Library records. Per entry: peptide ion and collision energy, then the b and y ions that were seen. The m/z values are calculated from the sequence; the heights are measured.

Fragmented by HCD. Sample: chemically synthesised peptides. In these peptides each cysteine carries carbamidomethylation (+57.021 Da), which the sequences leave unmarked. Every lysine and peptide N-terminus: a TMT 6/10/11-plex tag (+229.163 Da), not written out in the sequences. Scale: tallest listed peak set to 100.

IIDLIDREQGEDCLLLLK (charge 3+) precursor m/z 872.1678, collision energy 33
343.254	29 <b1>
376.276	47 <y1>
456.338	12 <b2>
489.360	42 <y2>
534.834	6 <b7(2+)>
571.365	53 <b3>
599.356	8 <b8(2+)>
602.444	33 <y3>
663.385	7 <b9(2+)>
684.449	7 <b4>
691.896	3 <b10(2+)>
715.528	21 <y4>
756.417	15 <b11(2+)>
797.533	10 <b5>
813.930	100 <b12(2+)>
828.612	9 <y5>
851.972	54 <y12(2+)>
893.946	16 <b13(2+)>
909.485	6 <y13(2+)>
912.560	24 <b6>
950.488	26 <b14(2+)>
966.027	6 <y14(2+)>
988.643	40 <y6>
1007.030	33 <b15(2+)>
1022.569	39 <y15(2+)>
1063.572	24 <b16(2+)>
1080.083	11 <y16(2+)>
1103.670	6 <y7>
1120.114	10 <b17(2+)>
1136.625	19 <y17(2+)>
1289.734	3 <y9>

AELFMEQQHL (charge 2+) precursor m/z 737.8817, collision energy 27
269.161	100 <y2>
301.207	6 <b1>
397.219	11 <y3>
430.250	9 <b2>
525.278	6 <y4>
543.334	12 <b3>
654.321	6 <y5>
672.334	97 <b9(2+)>
690.402	26 <b4>
785.361	4 <y6>
821.443	26 <b5>
932.429	2 <y7>
950.485	31 <b6>
1045.514	3 <y8>
1078.544	30 <b7>
1206.603	62 <b8>

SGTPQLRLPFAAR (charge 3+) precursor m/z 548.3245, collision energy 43
175.119	91 <y1>
246.156	5 <y2>
281.161	9 <y5(2+)>
317.202	13 <b1>
374.224	14 <b2>
415.753	4 <y7(2+)>
464.262	12 <y4>
472.295	5 <y8(2+)>
475.271	100 <b3>
485.288	45 <b7(2+)>
536.325	2 <y9(2+)>
541.830	25 <b8(2+)>
561.314	77 <y5>
584.851	14 <y10(2+)>
590.356	9 <b9(2+)>
663.890	39 <b10(2+)>
674.398	34 <y6>
699.409	27 <b11(2+)>
700.383	45 <b5>
734.927	13 <b12(2+)>
813.467	24 <b6>
830.500	6 <y7>

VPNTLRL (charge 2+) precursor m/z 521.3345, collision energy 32
132.102	3 <y1>
288.203	4 <y2>
329.239	86 <b1>
401.287	3 <y3>
455.787	35 <b6(2+)>
502.335	2 <y4>
540.334	11 <b3>
616.378	2 <y5>
641.382	25 <b4>
713.430	100 <y6>
754.466	14 <b5>

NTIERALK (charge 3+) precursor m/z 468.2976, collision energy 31
245.184	4 <y2(2+)>
344.213	7 <b1>
358.753	55 <y4(2+)>
376.276	100 <y1>
422.248	49 <b5(2+)>
445.261	38 <b2>
457.766	8 <b6(2+)>
479.816	8 <y6(2+)>
489.360	39 <y2>
514.309	24 <b7(2+)>
530.340	20 <y7(2+)>
558.345	48 <b3>
560.397	47 <y3>
687.387	37 <b4>

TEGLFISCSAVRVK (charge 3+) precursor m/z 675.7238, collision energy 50
331.218	29 <b1>
376.276	84 <y1>
460.260	35 <b2>
475.344	32 <y2>
517.282	100 <b3>
630.366	100 <b4>
777.434	68 <b5>
888.583	13 <y6>
890.518	13 <b6>
977.551	3 <b7>
1048.614	6 <y7>
1135.646	16 <y8>
1248.730	6 <y9>
1395.798	6 <y10>

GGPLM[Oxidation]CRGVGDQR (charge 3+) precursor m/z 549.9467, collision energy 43
175.119	15 <y1>
287.192	3 <b1>
303.178	100 <y2>
344.213	21 <b2>
441.266	2 <b3>
474.227	1 <y8(2+)>
475.226	3 <y4>
554.350	11 <b4>
574.294	1 <y5>
631.316	5 <y6>
673.331	1 <b11(2+)>

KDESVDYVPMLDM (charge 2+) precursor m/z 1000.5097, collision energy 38
150.058	2 <y1>
265.085	5 <y2>
378.169	2 <y3>
566.816	100 <b6(2+)>
587.428	4 <b1>
606.263	6 <y5>
648.348	28 <b7(2+)>
697.882	10 <b8(2+)>
702.455	7 <b2>
746.408	1 <b9(2+)>
831.498	2 <b3>
918.530	2 <b4>
1017.598	2 <b5>
1132.625	25 <b6>
1295.688	9 <b7>
1394.757	3 <b8>